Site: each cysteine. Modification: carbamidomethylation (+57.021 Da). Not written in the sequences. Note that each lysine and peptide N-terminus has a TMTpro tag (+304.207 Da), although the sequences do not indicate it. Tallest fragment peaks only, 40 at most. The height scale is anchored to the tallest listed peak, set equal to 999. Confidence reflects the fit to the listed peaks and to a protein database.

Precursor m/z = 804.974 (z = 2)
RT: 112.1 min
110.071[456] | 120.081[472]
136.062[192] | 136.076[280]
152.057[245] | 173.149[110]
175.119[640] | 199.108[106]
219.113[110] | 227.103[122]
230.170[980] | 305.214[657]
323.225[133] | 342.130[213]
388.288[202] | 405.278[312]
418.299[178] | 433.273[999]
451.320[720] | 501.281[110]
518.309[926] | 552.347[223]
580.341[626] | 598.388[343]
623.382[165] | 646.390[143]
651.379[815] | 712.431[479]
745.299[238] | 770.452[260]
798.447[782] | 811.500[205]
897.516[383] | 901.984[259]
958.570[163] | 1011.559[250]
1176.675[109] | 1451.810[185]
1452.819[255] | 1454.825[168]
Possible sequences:
- QFAFVNFK [99%]
Molecular formula: C66[13C]14H119N13[15N]4O17; Intensity explained: 57%; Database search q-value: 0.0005; Measured neutral mass: 1607.933 Da; Residues the ladder does not order: none
Explained peaks: 451.320: y1+; 598.388: y2+; 712.431: y3+; 811.500: y4+; 958.570: y5+; 1176.675: y7+; 433.273: b1+; 580.341: b2+; 651.379: b3+; 798.447: b4+; 897.516: b5+; 1011.559: b6+; 405.278: a1+; 552.347: a2+; 623.382: a3+; 770.452: a4+; 219.113: internal-FA; 120.081: imm F; 305.214: cleaved tag

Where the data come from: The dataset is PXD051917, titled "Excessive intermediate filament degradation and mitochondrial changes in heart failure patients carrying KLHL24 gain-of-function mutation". Sample: Homo sapiens. The protein sample was treated with trypsin for digestion. Tandem mass spectra were obtained on Orbitrap Exploris 480 by means of HCD fragmentation.